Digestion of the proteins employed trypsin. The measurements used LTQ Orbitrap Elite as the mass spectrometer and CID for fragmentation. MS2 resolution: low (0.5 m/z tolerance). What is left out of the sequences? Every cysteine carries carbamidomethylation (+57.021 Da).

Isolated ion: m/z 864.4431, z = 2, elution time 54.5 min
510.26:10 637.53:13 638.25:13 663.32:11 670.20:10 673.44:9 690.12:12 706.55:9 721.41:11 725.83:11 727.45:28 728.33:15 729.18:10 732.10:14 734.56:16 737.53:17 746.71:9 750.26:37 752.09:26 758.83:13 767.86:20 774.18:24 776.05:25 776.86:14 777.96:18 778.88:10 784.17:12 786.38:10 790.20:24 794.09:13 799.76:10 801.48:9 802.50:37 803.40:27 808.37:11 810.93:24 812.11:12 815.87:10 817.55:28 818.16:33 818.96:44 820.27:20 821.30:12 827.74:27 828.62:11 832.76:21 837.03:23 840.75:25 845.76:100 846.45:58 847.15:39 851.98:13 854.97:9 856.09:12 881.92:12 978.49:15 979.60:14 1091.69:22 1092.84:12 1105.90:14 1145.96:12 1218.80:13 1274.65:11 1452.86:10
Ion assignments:
750.26 → y7
1452.86 → y13
510.26 → b5
752.09 → b7
978.49 → b9
846.45 → y8-NH3
Best hit: M[+15.9949]GAYAIELLLQGYGGR 0.90
Modifications: oxidation on M1
Calculated monoisotopic mass: 1726.8712 Da
Intensity explained: 13%
Cleavages seen: 4 of 15